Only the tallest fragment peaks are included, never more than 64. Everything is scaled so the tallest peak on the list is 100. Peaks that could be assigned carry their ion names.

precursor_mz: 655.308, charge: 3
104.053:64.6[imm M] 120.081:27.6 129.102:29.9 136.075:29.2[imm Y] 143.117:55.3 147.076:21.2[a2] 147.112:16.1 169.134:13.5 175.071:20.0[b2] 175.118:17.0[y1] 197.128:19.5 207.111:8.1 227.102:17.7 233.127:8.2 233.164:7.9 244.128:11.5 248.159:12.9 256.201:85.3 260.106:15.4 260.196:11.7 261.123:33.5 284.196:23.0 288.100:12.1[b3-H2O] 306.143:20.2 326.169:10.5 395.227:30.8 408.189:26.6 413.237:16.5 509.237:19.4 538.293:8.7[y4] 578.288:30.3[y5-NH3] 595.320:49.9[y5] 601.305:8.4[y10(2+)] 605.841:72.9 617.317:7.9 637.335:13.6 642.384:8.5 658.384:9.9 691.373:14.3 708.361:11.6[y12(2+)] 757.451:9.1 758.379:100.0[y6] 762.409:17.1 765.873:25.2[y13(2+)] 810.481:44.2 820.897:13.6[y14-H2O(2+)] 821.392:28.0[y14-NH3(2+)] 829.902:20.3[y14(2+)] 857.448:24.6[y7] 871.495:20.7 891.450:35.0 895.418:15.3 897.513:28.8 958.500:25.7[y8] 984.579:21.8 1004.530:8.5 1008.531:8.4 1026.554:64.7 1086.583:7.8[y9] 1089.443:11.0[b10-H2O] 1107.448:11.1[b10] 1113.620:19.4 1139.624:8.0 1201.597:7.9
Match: SSMQDDVDKTVYGTYVR
ID confidence: confident
Runners-up: n/a
Molecular formula: C83H130N22O31S; Calculated mass: 1962.8993 Da; Explained intensity: 36%; Bond coverage: 12 of 16; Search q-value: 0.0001; Residues whose order the peaks leave open: D6-V7, T14-V16
Likely interfering peptide: VPELNVQNGVLK/2 at m/z 655.38, with y1 147.112, b2 197.128, y2 260.196, b3 326.169, y6 658.384, y7 757.451, y8 871.495, y9 984.579, y10 1113.620

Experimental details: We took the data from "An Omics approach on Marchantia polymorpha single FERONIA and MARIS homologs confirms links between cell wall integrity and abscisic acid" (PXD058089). Sampled organism(s): Marchantia polymorpha. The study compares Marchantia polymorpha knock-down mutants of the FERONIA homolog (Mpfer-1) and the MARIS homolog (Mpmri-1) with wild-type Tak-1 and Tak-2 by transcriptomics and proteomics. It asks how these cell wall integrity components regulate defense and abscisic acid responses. The protein sample was treated with trypsin for digestion. Measured on Q Exactive Plus (HCD).